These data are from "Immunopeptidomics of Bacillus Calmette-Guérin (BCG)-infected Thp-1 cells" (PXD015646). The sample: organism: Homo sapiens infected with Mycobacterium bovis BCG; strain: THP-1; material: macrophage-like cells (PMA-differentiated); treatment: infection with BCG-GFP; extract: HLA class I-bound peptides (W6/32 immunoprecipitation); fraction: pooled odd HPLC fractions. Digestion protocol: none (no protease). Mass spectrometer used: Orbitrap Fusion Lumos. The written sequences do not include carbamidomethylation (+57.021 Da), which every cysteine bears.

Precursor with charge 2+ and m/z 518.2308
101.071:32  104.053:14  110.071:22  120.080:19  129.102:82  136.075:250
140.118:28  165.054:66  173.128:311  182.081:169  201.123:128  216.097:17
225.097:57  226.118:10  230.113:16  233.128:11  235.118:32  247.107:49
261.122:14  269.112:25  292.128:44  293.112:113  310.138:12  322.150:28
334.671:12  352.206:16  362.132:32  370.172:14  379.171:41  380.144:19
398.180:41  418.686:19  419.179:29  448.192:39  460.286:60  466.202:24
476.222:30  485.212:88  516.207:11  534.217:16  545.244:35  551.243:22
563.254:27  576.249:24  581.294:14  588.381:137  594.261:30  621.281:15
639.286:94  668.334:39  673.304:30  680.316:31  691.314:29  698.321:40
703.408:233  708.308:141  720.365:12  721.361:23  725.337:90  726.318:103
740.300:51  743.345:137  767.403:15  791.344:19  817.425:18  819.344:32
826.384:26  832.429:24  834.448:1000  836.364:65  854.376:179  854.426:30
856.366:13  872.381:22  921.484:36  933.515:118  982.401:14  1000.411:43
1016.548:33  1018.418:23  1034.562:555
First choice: YPHSPGSQY (prob. 0.99)
Modifications: none
Molecular formula: C47H62N12O15
Calculated monoisotopic mass: 1034.4458 Da
Mass error: +1.2 ppm
Protein match: Ubiquitin carboxyl-terminal hydrolase 9X (USP9X, Q93008)
Residues: 2499-2507
Order not fixed by the main ion series: P5-G6
Assigned peaks: 101.07 [imm Q]; 110.07 [imm H]; 136.08 [imm Y]; 182.08 [y1]; 233.13 [a2]; 261.12 [b2]; 292.13 [y2-H2O]; 293.11 [y2-NH3]; 310.14 [y2]; 322.15 [internal PHS]; 370.17 [internal PGSQ]; 379.17 [internal HSPG]; 380.14 [y3-NH3]; 398.18 [b3]; 418.69 [b8-H2O 2+]; 419.18 [b8-NH3 2+]; 476.22 [internal PHSPG]; 485.21 [b4]; 534.22 [y5-NH3]; 551.24 [y5]; 563.25 [internal PHSPGS]; 621.28 [b6-H2O]; 639.29 [b6]; 698.32 [a7]; 708.31 [b7-H2O]; 726.32 [b7]; 826.38 [a8]; 836.36 [b8-H2O]; 854.38 [b8]; 872.38 [y8]
Apparently also in the isolation window: TVMDKTRAL, charge 2, m/z 517.79; its peaks: 201.12 [b2]; 460.29 [y4]; 588.38 [y5]; 703.41 [y6]; 832.43 [b7]; 834.45 [y7]; 933.52 [y8]